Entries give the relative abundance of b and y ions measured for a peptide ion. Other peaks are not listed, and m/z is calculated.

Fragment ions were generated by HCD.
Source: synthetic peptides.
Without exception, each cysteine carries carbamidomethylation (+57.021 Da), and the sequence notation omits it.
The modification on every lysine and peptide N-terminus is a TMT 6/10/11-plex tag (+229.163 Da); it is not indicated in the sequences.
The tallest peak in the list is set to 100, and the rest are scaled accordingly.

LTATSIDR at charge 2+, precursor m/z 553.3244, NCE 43
175.12/100 = y1
343.25/22 = b1
703.42/20 = b5
515.34/17 = b3
616.39/17 = b4
444.30/16 = b2
763.39/14 = y7
931.53/9 = b7
662.35/6 = y6
290.15/5 = y2
490.26/4 = y4
591.31/4 = y5
403.23/3 = y3
816.50/2 = b6

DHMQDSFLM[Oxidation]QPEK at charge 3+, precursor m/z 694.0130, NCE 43
482.26/100 = b2
602.37/90 = y3
376.28/85 = y1
428.69/82 = b5^2+
472.21/50 = b6^2+
371.18/49 = b4^2+
345.20/47 = b1
613.30/45 = b3
505.32/36 = y2
856.38/21 = b5
241.63/13 = b2^2+
741.36/10 = b4
943.41/10 = b6
301.69/8 = y3^2+
307.15/8 = b3^2+
545.74/4 = b7^2+
730.43/4 = y4
1090.48/4 = b7
1203.57/2 = b8
569.31/1 = y7^2+
877.47/1 = y5

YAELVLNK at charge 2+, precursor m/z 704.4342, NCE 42
593.31/100 = b3
393.23/68 = b1
706.40/65 = b4
376.28/52 = y1
490.32/42 = y2
603.40/39 = y3
464.27/38 = b2
805.47/35 = b5
702.47/15 = y4
815.56/9 = y5
918.55/9 = b6
1015.63/7 = y7
944.60/4 = y6
1032.59/3 = b7

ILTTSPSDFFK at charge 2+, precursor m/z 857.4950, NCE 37
343.25/100 = b1
670.41/69 = y3
456.34/60 = b2
376.28/55 = y1
969.52/55 = y6
557.39/39 = b3
745.47/33 = b5
523.34/29 = y2
658.43/28 = b4
1044.58/27 = b8
1056.56/23 = y7
1258.65/21 = y9
1371.74/21 = y10
1157.60/16 = y8
785.44/9 = y4
872.47/6 = y5
1191.65/6 = b9
1338.71/4 = b10
485.27/2 = y6^2+
929.55/2 = b7

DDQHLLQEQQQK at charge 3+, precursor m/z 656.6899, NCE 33
363.17/100 = b4^2+
419.72/71 = b5^2+
725.34/36 = b4
376.28/32 = y1
588.28/32 = b3
504.33/30 = y2
540.29/29 = b7^2+
632.39/29 = y3
476.26/26 = b6^2+
889.49/26 = y5
760.45/25 = y4
604.81/23 = b8^2+
838.43/20 = b5
460.22/18 = b2
1017.55/17 = y6
951.51/16 = b6
668.84/12 = b9^2+
1130.64/12 = y7
732.87/6 = b10^2+
796.90/3 = b11^2+

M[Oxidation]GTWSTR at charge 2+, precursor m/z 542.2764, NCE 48
175.12/100 = y1
707.35/56 = y6
549.28/43 = y4
276.17/22 = y2
363.20/10 = y3
650.33/9 = y5
535.27/7 = b3
377.21/4 = b1
434.23/3 = b2

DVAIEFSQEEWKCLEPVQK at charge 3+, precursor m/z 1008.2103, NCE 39
700.46/100 = y4
345.20/69 = b1
515.30/69 = b3
376.28/52 = y1
757.43/48 = b5
444.27/43 = b2
628.39/39 = b4
504.33/34 = y2
1102.61/17 = y7
829.50/16 = y5
823.48/15 = y9^2+
904.50/15 = b6
730.44/12 = y8^2+
1162.09/12 = b15^2+
942.58/11 = y6
1041.02/11 = b13^2+
961.01/9 = b12^2+
1377.67/8 = b10
603.40/7 = y3
888.00/7 = y10^2+
991.53/7 = b7
1097.57/7 = b14^2+
1133.60/7 = y14^2+
952.52/6 = y11^2+
1248.63/6 = b9
1119.59/5 = b8
1198.12/5 = y15^2+
1060.07/3 = y13^2+
1254.66/3 = y16^2+
1459.87/3 = y8
1016.55/2 = y12^2+
1210.61/2 = b16^2+
1290.18/2 = y17^2+
1563.75/2 = b11

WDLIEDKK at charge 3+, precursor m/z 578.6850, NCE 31
367.27/100 = y2^2+
602.39/59 = y6^2+
1001.51/44 = b6
531.28/39 = b2
659.90/27 = y7^2+
424.78/20 = y3^2+
416.25/11 = b1
545.85/11 = y5^2+
489.31/10 = y4^2+
376.28/9 = y1
644.36/9 = b3
886.49/9 = b5
679.89/7 = b7^2+
757.44/7 = b4
733.53/4 = y2
977.60/3 = y4
848.56/1 = y3

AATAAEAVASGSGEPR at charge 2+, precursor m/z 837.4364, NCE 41
272.17/100 = y2
815.45/40 = b7
301.21/37 = b1
744.41/33 = b6
372.24/28 = b2
544.33/26 = b4
473.29/25 = b3
615.37/19 = b5
175.12/18 = y1
914.51/18 = b8
930.46/17 = y10
1130.54/13 = y12
1201.58/12 = y13
1302.63/12 = y14
1373.67/11 = y15
760.36/9 = y8
985.55/9 = b9
1059.51/8 = y11
859.43/6 = y9
602.29/5 = y6
689.32/5 = y7
458.24/4 = y4
1402.70/4 = b14
545.27/2 = y5
1072.58/2 = b10

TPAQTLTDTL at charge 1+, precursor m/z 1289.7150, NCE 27
1057.57/100 = b8
959.50/68 = y9
841.50/57 = b6
331.22/48 = b1
627.37/39 = b4
1158.62/39 = b9
728.41/38 = b5
942.55/37 = b7
499.31/19 = b3
791.41/3 = y7
663.36/2 = y6
562.31/1 = y5

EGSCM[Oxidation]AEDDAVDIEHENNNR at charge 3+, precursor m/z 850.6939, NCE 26
1140.50/100 = y9
912.39/88 = y7
783.35/82 = y6
392.18/65 = y6^2+
513.24/65 = y8^2+
655.81/59 = y11^2+
570.76/53 = y9^2+
646.29/53 = y5
810.33/41 = b5
881.37/41 = b6
517.25/35 = y4
713.32/35 = y12^2+
1240.47/35 = b9
1311.50/35 = b10
620.29/29 = y10^2+
1010.41/29 = b7
1025.48/29 = y8
1239.57/29 = y10
1525.60/29 = b12
663.30/24 = b4
1017.42/24 = b16^2+
1125.44/24 = b8
456.70/18 = y7^2+
770.83/18 = y13^2+
952.90/18 = b15^2+
175.12/12 = y1
503.27/12 = b3
1188.48/12 = b19^2+
1310.61/12 = y11
1410.57/12 = b11
1540.66/12 = y13
289.16/6 = y2
359.21/6 = b1
403.20/6 = y3
835.36/6 = y14^2+
870.87/6 = y15^2+
1096.43/6 = y19^2+
1131.46/6 = b18^2+
1767.73/6 = b14